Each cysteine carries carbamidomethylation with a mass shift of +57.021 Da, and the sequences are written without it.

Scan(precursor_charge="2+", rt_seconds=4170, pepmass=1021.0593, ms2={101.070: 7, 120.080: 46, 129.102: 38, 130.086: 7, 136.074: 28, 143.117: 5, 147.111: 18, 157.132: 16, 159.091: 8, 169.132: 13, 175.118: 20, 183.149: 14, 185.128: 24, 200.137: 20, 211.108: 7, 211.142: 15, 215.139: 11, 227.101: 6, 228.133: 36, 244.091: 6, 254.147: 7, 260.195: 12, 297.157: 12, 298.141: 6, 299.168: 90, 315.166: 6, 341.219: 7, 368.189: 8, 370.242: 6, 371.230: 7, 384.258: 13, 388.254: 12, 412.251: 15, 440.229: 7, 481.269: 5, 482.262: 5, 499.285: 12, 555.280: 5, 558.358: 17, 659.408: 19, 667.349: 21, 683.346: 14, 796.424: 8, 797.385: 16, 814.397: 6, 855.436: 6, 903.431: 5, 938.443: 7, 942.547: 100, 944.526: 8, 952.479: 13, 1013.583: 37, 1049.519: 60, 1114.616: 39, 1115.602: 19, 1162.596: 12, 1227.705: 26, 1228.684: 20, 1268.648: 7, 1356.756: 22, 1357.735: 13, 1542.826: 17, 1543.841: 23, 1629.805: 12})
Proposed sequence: ALNLSWELTAPWTGLQIK
Conf.: confident
Mods: none | Chemical formula: C96H149N23O26 | Error: -0.2 ppm | Bond coverage: 14 of 17 | Measured neutral mass: 2040.104 Da | Residues the ladder does not order: A1-L2, P11-W12, G14-L15
Fragment ions: {"147.111": "y1", "260.195": "y2", "388.254": "y3", "558.358": "y5", "659.408": "y6", "942.547": "y8", "1013.583": "y9", "1114.616": "y10", "1227.705": "y11", "1356.756": "y12", "1542.826": "y13", "185.128": "b2", "299.168": "b3", "412.251": "b4", "499.285": "b5", "814.397": "b7", "129.102": "y1-18", "130.086": "y1-17", "370.242": "y3-18", "371.230": "y3-17", "481.269": "b5-18", "482.262": "b5-17", "667.349": "b6-18", "797.385": "b7-17", "157.132": "a2", "384.258": "a4", "200.137": "LN-28 internal", "215.139": "LT internal", "228.133": "LN internal", "297.157": "NLS-18 internal", "315.166": "NLS internal", "341.219": "LNL internal", "683.346": "PWTGLQ internal", "101.070": "imm. Q", "159.091": "imm. W", "1543.841": "y13 M+1"}

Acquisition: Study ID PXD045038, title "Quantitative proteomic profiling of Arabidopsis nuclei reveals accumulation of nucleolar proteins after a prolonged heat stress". Sample: Arabidopsis thaliana. Digestion was done with trypsin. Mass spectrometer used: Q Exactive Plus.